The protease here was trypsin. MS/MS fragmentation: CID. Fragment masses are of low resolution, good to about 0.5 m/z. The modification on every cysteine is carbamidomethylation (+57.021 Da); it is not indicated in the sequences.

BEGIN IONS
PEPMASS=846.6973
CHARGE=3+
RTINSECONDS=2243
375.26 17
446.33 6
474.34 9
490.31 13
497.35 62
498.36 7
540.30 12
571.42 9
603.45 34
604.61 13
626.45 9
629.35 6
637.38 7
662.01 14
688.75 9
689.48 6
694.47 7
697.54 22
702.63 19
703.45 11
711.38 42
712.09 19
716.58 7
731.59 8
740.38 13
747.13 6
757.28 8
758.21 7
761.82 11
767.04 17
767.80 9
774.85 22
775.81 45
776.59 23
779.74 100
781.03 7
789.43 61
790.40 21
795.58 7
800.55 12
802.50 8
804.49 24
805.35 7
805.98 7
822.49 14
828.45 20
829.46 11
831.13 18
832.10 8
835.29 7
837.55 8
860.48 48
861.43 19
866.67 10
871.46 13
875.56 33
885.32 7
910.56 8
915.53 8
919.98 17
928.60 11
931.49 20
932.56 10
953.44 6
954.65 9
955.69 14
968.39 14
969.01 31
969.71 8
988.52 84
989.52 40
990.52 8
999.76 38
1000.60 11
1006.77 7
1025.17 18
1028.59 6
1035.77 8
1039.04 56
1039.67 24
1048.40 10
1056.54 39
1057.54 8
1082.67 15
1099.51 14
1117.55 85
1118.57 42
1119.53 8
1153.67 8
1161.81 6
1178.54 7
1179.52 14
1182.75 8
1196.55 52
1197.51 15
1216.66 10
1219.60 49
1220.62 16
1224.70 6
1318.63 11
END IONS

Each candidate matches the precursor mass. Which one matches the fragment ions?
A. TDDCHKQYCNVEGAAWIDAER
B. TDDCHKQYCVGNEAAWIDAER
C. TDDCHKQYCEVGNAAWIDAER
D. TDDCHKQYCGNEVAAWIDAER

It is A, TDDCHKQYCNVEGAAWIDAER.

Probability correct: 0.99
Matched peaks:
1117.55,y(10)
988.52,y(9)
789.43,y(6)
860.48,y(7)
775.81,b(12)^2+
711.38,b(11)^2+
1118.57,y(10) isotope
989.52,y(9) isotope
603.45,y(5)
875.56,b(15)^2+
804.49,b(13)^2+
790.40,y(6) isotope
931.49,y(8)
861.43,y(7) isotope
1025.17,b(17)^2+
375.26,y(3)
1082.67,b(18)^2+
955.69,y(16)^2+
968.39,b(16)^2+
662.01,b(10)^2+
604.61,y(5) isotope
490.31,y(4)
1216.66,y(11)
1048.40,b(8)
932.56,y(8) isotope
757.28,b(6)
1182.75,b(20)^2+
885.32,b(7)
1161.81,y(19)^2+
629.35,b(5)